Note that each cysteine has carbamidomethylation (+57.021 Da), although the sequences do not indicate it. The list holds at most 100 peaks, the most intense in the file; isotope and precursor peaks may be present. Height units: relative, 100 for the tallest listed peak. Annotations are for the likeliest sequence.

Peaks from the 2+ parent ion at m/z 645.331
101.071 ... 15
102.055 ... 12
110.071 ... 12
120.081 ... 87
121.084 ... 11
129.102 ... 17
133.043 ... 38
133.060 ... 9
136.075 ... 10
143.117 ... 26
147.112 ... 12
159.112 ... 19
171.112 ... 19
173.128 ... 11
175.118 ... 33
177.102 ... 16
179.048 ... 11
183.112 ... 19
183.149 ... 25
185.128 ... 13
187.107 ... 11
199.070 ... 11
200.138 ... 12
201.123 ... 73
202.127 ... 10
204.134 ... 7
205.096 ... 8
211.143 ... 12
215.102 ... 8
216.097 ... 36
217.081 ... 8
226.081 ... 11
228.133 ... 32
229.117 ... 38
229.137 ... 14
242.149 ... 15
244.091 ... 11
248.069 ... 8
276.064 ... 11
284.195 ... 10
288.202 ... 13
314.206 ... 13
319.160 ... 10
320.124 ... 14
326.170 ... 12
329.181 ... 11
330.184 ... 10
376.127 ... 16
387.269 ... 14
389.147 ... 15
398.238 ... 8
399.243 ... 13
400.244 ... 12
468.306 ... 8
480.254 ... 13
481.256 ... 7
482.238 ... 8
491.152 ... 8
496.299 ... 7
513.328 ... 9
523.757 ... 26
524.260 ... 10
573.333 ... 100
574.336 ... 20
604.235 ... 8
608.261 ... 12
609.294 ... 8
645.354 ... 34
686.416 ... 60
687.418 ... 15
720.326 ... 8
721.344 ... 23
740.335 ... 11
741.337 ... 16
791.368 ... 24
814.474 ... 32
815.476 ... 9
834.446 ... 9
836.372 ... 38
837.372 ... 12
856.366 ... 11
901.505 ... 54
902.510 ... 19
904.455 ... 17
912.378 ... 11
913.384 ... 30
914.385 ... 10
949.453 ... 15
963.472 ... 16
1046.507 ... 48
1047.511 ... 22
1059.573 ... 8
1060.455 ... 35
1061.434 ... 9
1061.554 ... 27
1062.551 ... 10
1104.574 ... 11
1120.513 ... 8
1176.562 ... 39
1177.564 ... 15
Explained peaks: 175.118 y1 +R | 288.202 y2 +L | 387.269 y3 +V | 573.333 y5 +GE | 686.416 y6 +I | 814.474 y7 +Q | 901.505 y8 +S | 1176.562 y10 +DC | 229.117 b2 +ID | 389.147 b3 +C | 604.235 b5 +SQ | 201.123 a2 | 329.181 SQI internal | 376.127 CSQ internal | 491.152 DCSQ internal | 101.071 imm Q | 102.055 imm E | 133.043 imm C(cam) | 202.127 a2 13C | 574.336 y5 13C | 687.418 y6 13C | 815.476 y7 13C | 902.510 y8 13C | 1177.564 y10 13C
Best candidate: IDCSQIGEVLR [firm, 99%]
PTMs: only the fixed ones | Share of listed intensity explained: 36% | Neutral mass: 1288.647 Da | Order not fixed by the main ion series: G7-E8

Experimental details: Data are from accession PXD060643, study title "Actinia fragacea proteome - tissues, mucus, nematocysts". Species of origin: Actinia fragacea. Sample details: extract: SDT buffer protein extract, trypsin digest. Protease for the digest: trypsin. MS instrument: Q Exactive HF.